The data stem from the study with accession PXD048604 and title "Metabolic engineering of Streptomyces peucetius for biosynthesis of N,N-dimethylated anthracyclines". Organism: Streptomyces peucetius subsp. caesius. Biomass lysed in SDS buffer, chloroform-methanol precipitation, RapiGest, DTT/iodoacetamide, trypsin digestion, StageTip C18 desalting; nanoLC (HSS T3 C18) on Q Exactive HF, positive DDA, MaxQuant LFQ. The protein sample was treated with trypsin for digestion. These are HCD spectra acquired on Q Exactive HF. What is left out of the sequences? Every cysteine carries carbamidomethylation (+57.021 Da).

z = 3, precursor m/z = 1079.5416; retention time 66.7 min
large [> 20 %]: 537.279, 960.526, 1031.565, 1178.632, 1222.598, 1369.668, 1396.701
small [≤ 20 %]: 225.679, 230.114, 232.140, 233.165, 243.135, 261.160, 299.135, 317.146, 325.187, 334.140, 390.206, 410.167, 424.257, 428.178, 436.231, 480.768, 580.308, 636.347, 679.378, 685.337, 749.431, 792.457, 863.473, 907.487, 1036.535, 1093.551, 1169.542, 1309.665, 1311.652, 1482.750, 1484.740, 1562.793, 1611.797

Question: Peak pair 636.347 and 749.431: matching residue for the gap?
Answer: The difference is 113.084, which corresponds to leucine or isoleucine (L/I), residue mass 113.084.

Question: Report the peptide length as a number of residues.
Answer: The peptide has 29 residues.

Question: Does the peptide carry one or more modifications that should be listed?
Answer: The answer is no.

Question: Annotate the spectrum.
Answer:
- y2 +GR, 232.140
- y4 +GF, 436.231
- y5 +T, 537.279
- y6 +V, 636.347
- y7 +I, 749.431
- y8 +N, 863.473
- y9 +P, 960.526
- y9^2, 480.768
- y10 +A, 1031.565
- y11 +F, 1178.632
- y12 +M, 1309.665
- y13 +S, 1396.701
- b5, 580.308
- b6 +V, 679.378
- b7 +L, 792.457
- b8 +D, 907.487
- b9 +E, 1036.535
- b10 +G, 1093.551
- b11 +E, 1222.598
- b12 +F, 1369.668
- b12^2, 685.337
- b13 +L, 1482.750
- b14 +E, 1611.797
- int TQ, 230.114
- int FL-CO, 233.165
- int LE, 243.135
- int FL, 261.160
- int TQS-H2O, 299.135
- int TQS, 317.146
- int PNI, 325.187
- int GEF, 334.140
- int EFL, 390.206
- int PNIV, 424.257

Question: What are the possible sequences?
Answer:
#1 TVLEHVLDEGEFLETQSMFAPNIVTGFGR, confident